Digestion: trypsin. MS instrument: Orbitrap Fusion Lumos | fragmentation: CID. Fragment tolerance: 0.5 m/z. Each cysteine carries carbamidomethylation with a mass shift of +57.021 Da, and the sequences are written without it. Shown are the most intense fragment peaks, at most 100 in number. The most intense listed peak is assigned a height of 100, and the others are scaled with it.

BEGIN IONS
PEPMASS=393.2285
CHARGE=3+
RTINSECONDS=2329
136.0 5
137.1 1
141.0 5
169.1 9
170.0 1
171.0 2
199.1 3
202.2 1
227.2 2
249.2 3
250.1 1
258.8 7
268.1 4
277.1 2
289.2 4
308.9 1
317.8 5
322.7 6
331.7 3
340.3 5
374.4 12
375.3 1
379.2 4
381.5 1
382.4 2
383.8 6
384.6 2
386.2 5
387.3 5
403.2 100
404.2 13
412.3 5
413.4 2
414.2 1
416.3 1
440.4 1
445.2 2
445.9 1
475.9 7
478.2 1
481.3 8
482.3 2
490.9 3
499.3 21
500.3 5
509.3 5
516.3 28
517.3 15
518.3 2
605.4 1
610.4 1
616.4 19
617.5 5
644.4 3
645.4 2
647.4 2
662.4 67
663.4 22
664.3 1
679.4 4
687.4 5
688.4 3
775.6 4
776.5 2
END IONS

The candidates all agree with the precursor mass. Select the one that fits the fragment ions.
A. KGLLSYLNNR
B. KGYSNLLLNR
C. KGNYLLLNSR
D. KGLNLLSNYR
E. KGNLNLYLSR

KGLLSYLNNR, labeled A.

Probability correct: 99%
Assignments: 169.1: b2-NH3, 289.2: y2, 340.3: y5²⁺, 383.8: y6²⁺, 386.2: y3-NH3, 403.2: y3, 404.2: y3 13C, 412.3: b4, 413.4: b4 13C, 481.3: b5-H2O, 482.3: b5-H2O 13C, 499.3: b5, 500.3: b5 13C, 516.3: y4, 644.4: b6-H2O, 662.4: b6, 663.4: b6 13C, 679.4: y5, 775.6: b7, 776.5: b7 13C